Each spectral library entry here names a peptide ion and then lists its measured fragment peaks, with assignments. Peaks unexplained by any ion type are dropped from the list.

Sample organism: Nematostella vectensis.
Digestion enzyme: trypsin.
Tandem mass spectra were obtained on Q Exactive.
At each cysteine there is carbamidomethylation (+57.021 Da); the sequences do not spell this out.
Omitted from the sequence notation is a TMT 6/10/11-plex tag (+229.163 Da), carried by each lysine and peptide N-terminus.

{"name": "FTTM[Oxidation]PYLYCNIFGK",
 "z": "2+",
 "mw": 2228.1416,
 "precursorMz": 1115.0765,
 "peaks": [[136.075,0.061,"imm. Y"],[230.169,1.000,"tag ion"],[233.127,0.058,"int PY-28"],[261.122,0.077,"int PY"],[275.079,0.042,"int CN"],[324.099,0.027,"int YC"],[349.242,0.377,"a1"],[374.205,0.053,"int PYL"],[376.273,0.203,"y1"],[377.236,0.371,"b1"],[433.295,0.410,"y2"],[438.141,0.026,"int YCN"],[450.289,0.077,"a2"],[460.273,0.031,"b2-18"],[478.283,0.270,"b2"],[551.226,0.024,"int LYCN"],[551.336,0.112,"a3"],[561.320,0.075,"b3-18"],[579.330,0.413,"b3"],[580.366,0.384,"y3"],[662.367,0.298,"b4-64"],[693.446,0.104,"y4"],[726.365,0.130,"b4"],[807.487,0.116,"y5"],[811.339,0.025,"int PYLYCN"],[922.482,0.136,"b6-64"],[958.485,0.032,"a6"],[967.517,0.157,"y6"],[986.481,0.043,"b6"],[1035.565,0.112,"b7-64"],[1083.073,0.079,"precursor-64^2"],[1099.563,0.049,"b7"],[1130.581,0.165,"y7"],[1198.627,0.045,"b8-64"],[1243.662,0.076,"y8"],[1472.702,0.039,"b10-64"],[1503.777,0.131,"y10"]]}
Reliability: 99%

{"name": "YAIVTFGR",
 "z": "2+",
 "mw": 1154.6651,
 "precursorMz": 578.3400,
 "peaks": [[112.087,0.229,"imm. R-17"],[120.081,0.601,"imm. F"],[136.075,0.064,"imm. Y"],[157.108,0.047,"y1-18"],[158.092,0.351,"y1-17"],[175.118,0.707,"y1"],[185.128,0.035,"int AI"],[201.123,0.030,"int VT"],[205.097,0.040,"int FG"],[215.113,0.295,"y2-17"],[221.128,0.124,"int TF-28"],[230.169,1.000,"tag ion"],[232.140,0.098,"y2"],[249.123,0.067,"int TF"],[306.144,0.070,"int TFG"],[348.191,0.032,"int VTF"],[362.181,0.198,"y3-17"],[365.237,0.210,"a1"],[379.208,0.086,"y3"],[393.232,0.318,"b1"],[436.275,0.070,"a2"],[463.229,0.090,"y4-17"],[464.269,0.532,"b2"],[480.255,0.117,"y4"],[549.358,0.106,"a3"],[562.296,0.031,"y5-17"],[648.426,0.037,"a4"],[676.421,0.543,"b4"],[692.406,0.172,"y6"],[759.458,0.208,"b5-18"],[763.443,0.408,"y7"],[777.468,0.391,"b5"],[906.525,0.064,"b6-18"],[924.535,0.038,"b6"]]}
Reliability: 99%

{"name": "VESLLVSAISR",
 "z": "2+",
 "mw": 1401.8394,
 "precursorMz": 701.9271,
 "peaks": [[112.087,0.081,"imm. R-17"],[158.091,0.108,"y1-17"],[175.118,0.483,"y1"],[230.169,1.000,"tag ion"],[245.123,0.179,"y2-17"],[262.149,0.079,"y2"],[301.242,0.277,"a1"],[329.237,0.283,"b1"],[358.208,0.050,"y3-17"],[430.285,0.070,"a2"],[446.270,0.049,"y4"],[458.279,0.243,"b2"],[533.302,0.077,"y5"],[545.311,0.173,"b3"],[630.397,0.049,"a4"],[632.368,0.068,"y6"],[658.393,0.356,"b4"],[692.918,0.359,"precursor-18^2"],[745.453,0.112,"y7"],[771.477,0.495,"b5"],[858.536,0.077,"y8"],[870.545,0.223,"b6"],[939.566,0.100,"b7-18"],[945.567,0.259,"y9"],[957.575,0.114,"b7"],[1010.604,0.167,"b8-18"],[1028.616,0.094,"b8"],[1056.604,0.050,"y10-18"],[1074.609,0.433,"y10"]]}
Reliability: 99%

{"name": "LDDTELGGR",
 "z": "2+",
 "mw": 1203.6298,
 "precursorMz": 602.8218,
 "peaks": [[102.055,0.149,"imm. E"],[112.087,0.245,"imm. R-17"],[158.092,0.481,"y1-17"],[175.118,0.584,"y1"],[215.113,0.180,"y2-17"],[230.169,0.874,"tag ion"],[232.139,0.062,"y2"],[272.134,0.349,"y3-17"],[289.161,0.119,"y3"],[315.258,0.174,"a1"],[343.253,0.222,"b1"],[385.218,0.145,"y4-17"],[402.244,0.644,"y4"],[458.279,0.400,"b2"],[531.287,0.072,"y5"],[573.306,0.833,"b3"],[632.334,1.000,"y6"],[656.343,0.075,"b4-18"],[674.353,0.236,"b4"],[747.360,0.503,"y7"],[775.400,0.216,"a5"],[785.384,0.064,"b5-18"],[803.395,0.942,"b5"],[862.386,0.321,"y8"],[888.483,0.079,"a6"],[916.478,0.248,"b6"],[973.500,0.192,"b7"],[1030.520,0.114,"b8"]]}
Reliability: 99%